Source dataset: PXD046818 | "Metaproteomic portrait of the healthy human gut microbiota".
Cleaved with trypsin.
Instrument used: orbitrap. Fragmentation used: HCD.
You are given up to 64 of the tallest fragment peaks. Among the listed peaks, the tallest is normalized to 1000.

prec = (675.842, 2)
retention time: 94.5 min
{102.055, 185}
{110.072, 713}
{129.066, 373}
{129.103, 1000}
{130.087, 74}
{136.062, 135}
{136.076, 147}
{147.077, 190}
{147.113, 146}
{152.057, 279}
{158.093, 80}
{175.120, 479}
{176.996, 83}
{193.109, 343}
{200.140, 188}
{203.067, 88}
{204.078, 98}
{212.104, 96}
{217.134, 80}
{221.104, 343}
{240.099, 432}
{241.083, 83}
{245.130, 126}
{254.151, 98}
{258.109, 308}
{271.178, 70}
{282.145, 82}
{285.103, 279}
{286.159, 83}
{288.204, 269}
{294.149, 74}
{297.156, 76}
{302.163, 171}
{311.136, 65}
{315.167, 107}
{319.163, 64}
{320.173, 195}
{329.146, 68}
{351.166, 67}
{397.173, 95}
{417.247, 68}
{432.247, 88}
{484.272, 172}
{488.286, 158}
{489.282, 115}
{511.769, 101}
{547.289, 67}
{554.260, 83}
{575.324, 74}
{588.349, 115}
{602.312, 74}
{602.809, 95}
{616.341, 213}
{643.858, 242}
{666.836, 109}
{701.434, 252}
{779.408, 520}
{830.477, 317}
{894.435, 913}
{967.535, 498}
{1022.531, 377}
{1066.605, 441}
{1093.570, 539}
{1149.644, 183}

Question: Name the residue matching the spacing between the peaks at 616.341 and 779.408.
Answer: The match is tyrosine (Y): gap 163.067, residue mass 163.063.

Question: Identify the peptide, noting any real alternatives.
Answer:
1) EQAKDYQAELR - 0.90

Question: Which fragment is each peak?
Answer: 102.055 a1, 136.076 immonium Y, 158.093 y1-NH3, 175.120 y1, 200.140 int(AK), 240.099 b2-H2O, 241.083 b2-NH3, 258.109 b2, 271.178 y2-NH3, 288.204 y2, 311.136 b3-H2O, 315.167 int(AKD), 329.146 b3, 417.247 y3, 488.286 y4, 511.769 y8²⁺, 547.289 y9²⁺, 554.260 b5-H2O, 602.312 y10-H2O²⁺, 602.809 y10-NH3²⁺, 616.341 y5, 666.836 prec-H2O²⁺, 779.408 y6, 894.435 y7, 1022.531 y8, 1093.570 y9

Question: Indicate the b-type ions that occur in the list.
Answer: b2 and b3.

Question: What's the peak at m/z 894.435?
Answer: Ion: y7. m/z: 894.435. Corresponds to the last 7 residues (DYQAELR), charge 1+.

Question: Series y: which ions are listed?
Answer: y1, y2, y3, y4, y5, y6, y7, y8 and y9.